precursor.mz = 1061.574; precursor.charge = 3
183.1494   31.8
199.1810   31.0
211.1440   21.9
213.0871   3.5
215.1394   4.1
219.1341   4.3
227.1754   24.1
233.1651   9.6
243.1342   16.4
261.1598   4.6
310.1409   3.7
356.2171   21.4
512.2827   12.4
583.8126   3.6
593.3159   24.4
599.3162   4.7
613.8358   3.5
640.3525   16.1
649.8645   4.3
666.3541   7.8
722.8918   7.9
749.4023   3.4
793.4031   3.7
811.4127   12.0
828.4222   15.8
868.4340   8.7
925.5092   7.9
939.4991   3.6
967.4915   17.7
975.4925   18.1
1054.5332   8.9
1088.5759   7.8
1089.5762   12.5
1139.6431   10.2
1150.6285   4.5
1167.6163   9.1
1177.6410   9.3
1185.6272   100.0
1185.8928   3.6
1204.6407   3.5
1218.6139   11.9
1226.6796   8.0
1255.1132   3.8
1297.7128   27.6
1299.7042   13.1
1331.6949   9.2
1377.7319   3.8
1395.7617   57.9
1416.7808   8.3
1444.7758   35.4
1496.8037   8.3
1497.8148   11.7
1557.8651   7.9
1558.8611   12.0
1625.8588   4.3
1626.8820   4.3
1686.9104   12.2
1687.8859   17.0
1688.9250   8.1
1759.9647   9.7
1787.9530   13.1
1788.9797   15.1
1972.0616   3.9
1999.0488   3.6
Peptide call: IIEIEGNRLTSAFIETPIPLFTQSHGVSL (prob. 0.99)
Mods: none; Theoretical neutral mass: 3181.7023 Da; Bond coverage: 18 of 28; Protein: Filensin (BFSP1, Q12934); Protein's organism: Homo sapiens; Neutral mass: 3181.700 Da; Order not shown by the fragments: I4-R8, L9-T10, T22-Q23, H25-V27, S28-L29
Explained peaks: 1185.6272 is y11, 1395.7617 is y13, 1444.7758 is b13, 183.1494 is internal-PI-28, 199.1810 is a2, 1297.7128 is b12, 593.3159 is y11(2+), 227.1754 is b2, 211.1440 is internal-PI, 356.2171 is b3, 975.4925 is y9, 243.1342 is internal-IE, 640.3525 is b12-18(2+), 828.4222 is y8, 1787.9530 is b16, 512.2827 is y5, 1686.9104 is b15, 1558.8611 is b14 M+1, 1497.8148 is y14 M+1, 1139.6431 is b10, 1759.9647 is a16, 233.1651 is internal-FI-28, 1167.6163 is y11-18, 1416.7808 is a13, 1496.8037 is y14, 1226.6796 is b11, 925.5092 is b8, 1557.8651 is b14, 722.8918 is b13(2+), 1088.5759 is y10, 599.3162 is y6, 261.1598 is internal-FI, 649.8645 is y12(2+), 219.1341 is y2, 1625.8588 is y15, 215.1394 is internal-LT, 613.8358 is b11(2+)

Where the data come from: Source species: Homo sapiens. Recorded for this sample: material: lens fiber cells; extract: urea-insoluble fraction. The protein sample was treated with trypsin for digestion. Mass spectrometer Q Exactive, fragmentation HCD.